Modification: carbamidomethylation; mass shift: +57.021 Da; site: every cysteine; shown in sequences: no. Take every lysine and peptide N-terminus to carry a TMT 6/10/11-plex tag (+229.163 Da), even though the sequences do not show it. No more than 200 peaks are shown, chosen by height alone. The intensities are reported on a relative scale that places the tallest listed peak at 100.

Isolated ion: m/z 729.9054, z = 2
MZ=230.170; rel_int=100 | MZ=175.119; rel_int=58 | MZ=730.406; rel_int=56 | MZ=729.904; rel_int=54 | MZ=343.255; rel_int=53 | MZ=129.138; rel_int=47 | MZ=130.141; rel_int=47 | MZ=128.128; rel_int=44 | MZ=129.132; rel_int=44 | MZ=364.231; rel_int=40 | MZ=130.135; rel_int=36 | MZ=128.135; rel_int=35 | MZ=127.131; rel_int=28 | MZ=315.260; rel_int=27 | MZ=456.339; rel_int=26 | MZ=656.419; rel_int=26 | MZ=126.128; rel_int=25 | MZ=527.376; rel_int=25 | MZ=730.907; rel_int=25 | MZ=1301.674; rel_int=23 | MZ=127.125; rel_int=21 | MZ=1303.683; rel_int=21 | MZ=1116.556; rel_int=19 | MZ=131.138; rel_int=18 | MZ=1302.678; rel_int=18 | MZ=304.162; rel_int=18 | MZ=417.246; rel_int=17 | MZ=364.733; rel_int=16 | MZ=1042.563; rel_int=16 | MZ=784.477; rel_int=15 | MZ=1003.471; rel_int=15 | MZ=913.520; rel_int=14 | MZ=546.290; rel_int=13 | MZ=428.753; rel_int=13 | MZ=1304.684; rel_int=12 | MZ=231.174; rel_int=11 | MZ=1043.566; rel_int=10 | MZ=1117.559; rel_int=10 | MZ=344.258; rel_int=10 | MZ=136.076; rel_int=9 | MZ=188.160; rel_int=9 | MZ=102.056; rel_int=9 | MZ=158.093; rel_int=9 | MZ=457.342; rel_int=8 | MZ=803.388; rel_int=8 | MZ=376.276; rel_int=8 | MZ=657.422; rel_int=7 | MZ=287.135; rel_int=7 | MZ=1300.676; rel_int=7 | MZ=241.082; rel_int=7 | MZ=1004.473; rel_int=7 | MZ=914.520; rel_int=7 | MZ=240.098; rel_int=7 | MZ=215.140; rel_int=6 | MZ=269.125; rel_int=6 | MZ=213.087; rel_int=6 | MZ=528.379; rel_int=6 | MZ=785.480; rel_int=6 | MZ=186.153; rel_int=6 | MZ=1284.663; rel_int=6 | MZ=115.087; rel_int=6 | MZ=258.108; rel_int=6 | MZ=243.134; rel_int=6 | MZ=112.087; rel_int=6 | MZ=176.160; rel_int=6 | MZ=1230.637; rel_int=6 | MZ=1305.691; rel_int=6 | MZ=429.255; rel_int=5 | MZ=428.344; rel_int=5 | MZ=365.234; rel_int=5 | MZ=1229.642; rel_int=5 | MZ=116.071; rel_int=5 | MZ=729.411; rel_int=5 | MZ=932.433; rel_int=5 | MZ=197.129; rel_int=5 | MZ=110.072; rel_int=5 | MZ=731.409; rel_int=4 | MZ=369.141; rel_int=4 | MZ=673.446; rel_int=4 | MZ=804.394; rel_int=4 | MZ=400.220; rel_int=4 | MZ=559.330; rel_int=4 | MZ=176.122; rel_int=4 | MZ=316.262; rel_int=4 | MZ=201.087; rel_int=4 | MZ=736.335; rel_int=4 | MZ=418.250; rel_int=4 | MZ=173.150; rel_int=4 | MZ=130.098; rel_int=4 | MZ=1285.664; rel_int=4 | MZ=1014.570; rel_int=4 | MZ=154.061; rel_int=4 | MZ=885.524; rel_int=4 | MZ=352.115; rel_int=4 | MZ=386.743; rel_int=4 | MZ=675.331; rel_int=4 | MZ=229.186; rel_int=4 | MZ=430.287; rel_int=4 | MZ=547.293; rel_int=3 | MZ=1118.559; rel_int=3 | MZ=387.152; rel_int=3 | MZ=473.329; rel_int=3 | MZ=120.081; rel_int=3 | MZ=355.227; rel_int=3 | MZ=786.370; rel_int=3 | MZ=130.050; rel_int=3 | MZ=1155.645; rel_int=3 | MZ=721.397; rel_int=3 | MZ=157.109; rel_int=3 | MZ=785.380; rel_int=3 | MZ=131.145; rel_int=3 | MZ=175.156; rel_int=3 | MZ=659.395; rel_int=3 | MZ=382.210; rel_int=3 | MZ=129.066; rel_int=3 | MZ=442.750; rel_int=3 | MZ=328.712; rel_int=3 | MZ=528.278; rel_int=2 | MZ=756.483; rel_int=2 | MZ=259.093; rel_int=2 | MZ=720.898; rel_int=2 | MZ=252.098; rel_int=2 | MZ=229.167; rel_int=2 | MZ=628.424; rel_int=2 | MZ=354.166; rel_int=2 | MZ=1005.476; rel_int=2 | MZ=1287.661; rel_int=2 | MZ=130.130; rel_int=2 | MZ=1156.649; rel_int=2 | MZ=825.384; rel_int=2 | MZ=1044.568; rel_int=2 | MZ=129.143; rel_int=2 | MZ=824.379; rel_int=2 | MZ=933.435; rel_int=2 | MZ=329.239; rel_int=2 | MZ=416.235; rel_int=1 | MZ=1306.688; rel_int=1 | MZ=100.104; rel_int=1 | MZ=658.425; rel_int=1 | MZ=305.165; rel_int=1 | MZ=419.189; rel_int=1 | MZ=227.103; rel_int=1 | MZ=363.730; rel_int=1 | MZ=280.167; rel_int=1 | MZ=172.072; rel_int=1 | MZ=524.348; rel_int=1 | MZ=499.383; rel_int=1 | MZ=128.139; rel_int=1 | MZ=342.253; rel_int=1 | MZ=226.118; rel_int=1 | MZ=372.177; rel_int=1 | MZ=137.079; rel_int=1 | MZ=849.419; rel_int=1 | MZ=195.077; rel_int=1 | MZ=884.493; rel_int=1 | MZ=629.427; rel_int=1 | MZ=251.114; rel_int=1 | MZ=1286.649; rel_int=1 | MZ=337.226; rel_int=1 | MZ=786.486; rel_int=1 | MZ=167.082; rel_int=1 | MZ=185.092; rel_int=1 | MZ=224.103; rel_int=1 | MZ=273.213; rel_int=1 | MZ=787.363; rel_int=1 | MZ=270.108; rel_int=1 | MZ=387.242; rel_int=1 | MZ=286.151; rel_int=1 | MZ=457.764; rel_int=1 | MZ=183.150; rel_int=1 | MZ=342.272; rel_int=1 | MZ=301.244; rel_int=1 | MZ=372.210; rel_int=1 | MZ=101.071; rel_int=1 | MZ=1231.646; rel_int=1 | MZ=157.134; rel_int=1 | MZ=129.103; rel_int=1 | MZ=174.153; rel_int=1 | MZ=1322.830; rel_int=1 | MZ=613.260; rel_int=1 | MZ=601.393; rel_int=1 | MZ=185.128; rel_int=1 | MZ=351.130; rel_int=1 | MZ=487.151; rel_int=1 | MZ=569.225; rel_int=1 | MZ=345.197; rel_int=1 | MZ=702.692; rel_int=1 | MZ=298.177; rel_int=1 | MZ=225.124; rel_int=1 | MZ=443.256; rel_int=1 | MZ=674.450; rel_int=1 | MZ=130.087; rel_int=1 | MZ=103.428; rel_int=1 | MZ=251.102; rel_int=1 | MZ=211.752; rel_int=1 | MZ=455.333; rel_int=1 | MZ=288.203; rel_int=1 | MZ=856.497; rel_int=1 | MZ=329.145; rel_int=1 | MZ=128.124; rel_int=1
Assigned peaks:
- imm(Q), 101.071
- imm(E), 102.056
- imm(R-NH3), 112.087
- tag reporter, 126.128
- tag reporter, 127.125
- tag reporter, 127.131
- tag reporter, 128.124
- tag reporter, 128.128
- tag reporter, 128.135
- tag reporter, 128.139
- tag reporter, 129.132
- tag reporter, 129.138
- tag reporter, 129.143
- tag reporter, 130.130
- tag reporter, 130.135
- tag reporter, 130.141
- tag reporter, 131.138
- tag reporter, 131.145
- y1-H2O, 157.109
- LA-CO internal, 157.134
- y1-NH3, 158.093
- y1, 175.119
- y1 M+1, 176.122
- LA internal, 185.128
- AE internal, 201.087
- EL-CO internal, 215.140
- EL-H2O internal, 225.124
- cleaved tag, 230.170
- cleaved tag M+1, 231.174
- EQ-H2O internal, 240.098
- EE-H2O internal, 241.082
- EL internal, 243.134
- EQ internal, 258.108
- EE internal, 259.093
- y2-H2O, 286.151
- y2-NH3, 287.135
- y2, 304.162
- y2 M+1, 305.165
- a1, 315.260
- a1 M+1, 316.262
- AEQ internal, 329.145
- b1, 343.255
- b1 M+1, 344.258
- EEL-H2O internal, 354.166
- EQE-H2O internal, 369.141
- EEL internal, 372.177
- EQE internal, 387.152
- y3-NH3, 400.220
- y3, 417.246
- y3 M+1, 418.250
- a2, 428.344
- b2, 456.339
- b2 M+1, 457.342
- a3, 499.383
- b3, 527.376
- y4-H2O, 528.278
- b3 M+1, 528.379
- y4, 546.290
- y4 M+1, 547.293
- a4, 628.424
- a4 M+1, 629.427
- b4, 656.419
- b4 M+1, 657.422
- b4 M+2, 658.425
- y5, 675.331
- prec-H2O++, 720.898
- prec-NH3++, 721.397
- prec++, 729.904
- prec++ M+1, 730.406
- prec++ M+2, 730.907
- prec++ M+3, 731.409
- a5, 756.483
- b5, 784.477
- y6-H2O, 785.380
- b5 M+1, 785.480
- y6-NH3, 786.370
- b5 M+2, 786.486
- y6, 803.388
- y6 M+1, 804.394
- a6, 885.524
- b6, 913.520
- b6 M+1, 914.520
- y7, 932.433
- y7 M+1, 933.435
- y8, 1003.471
- y8 M+1, 1004.473
- y8 M+2, 1005.476
- a7, 1014.570
- b7, 1042.563
- b7 M+1, 1043.566
- b7 M+2, 1044.568
- y9, 1116.556
- y9 M+1, 1117.559
- y9 M+2, 1118.559
- b8, 1155.645
- b8 M+1, 1156.649
Leading candidate: LLAEQEELER (99%)
PTMs: only the fixed ones
Source protein: Switch-associated protein 70 (Swap70, Q6A028)
Taxon: Mus musculus
Precursor neutral mass: 1457.796 Da

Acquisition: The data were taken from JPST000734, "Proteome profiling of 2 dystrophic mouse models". Taxon: Mus musculus. Sample details: strain: C57BL/6 background; material: tibialis anterior muscle; health: mixed: healthy and Duchenne muscular dystrophy models; multiplexed genotypes: wild type, mdx, mdx52 (3 mice each); fraction: IEF fraction 27. The protease here was trypsin. These are HCD spectra acquired on Q Exactive.